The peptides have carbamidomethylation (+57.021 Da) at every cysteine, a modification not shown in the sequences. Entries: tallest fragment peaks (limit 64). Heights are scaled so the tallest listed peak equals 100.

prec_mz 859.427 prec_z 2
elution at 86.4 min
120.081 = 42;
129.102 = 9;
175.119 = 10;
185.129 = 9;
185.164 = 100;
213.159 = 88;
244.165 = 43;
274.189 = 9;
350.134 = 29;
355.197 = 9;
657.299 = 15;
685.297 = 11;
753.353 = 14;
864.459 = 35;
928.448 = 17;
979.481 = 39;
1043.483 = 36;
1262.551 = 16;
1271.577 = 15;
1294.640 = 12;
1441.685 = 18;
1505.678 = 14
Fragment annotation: 244.165 is y2 +PK | 657.299 is y5 +M[Oxidation]HE | 928.448 is y8 +GTI | 1043.483 is y9 +D | 1271.577 is y11 +DI | 1505.678 is y13 +FS | 753.353 is y13++ | 213.159 is b2 +IV | 129.102 is y1-H2O | 355.197 is y3-H2O | 864.459 is y8-CH4SO | 979.481 is y9-CH4SO | 1441.685 is y13-CH4SO | 185.164 is a2 | 350.134 is int FSD | 120.081 is F immonium
Suggested sequence: IVFSDIDGTIM[Oxidation]HEPK
How sure: 90%
Mods: oxidation on M11; Elemental formula: C76H120N18O25S; Share of listed intensity explained: 89%; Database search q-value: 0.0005

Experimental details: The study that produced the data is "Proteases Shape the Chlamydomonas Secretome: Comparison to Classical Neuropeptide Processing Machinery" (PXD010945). The sample under study is from Chlamydomonas reinhardtii. Sample details: material: soluble secretome of mating gametes; extract: SDS-PAGE gel slice, tryptic digest. Proteolysis was carried out with trypsin. The measurements were made on Orbitrap Fusion.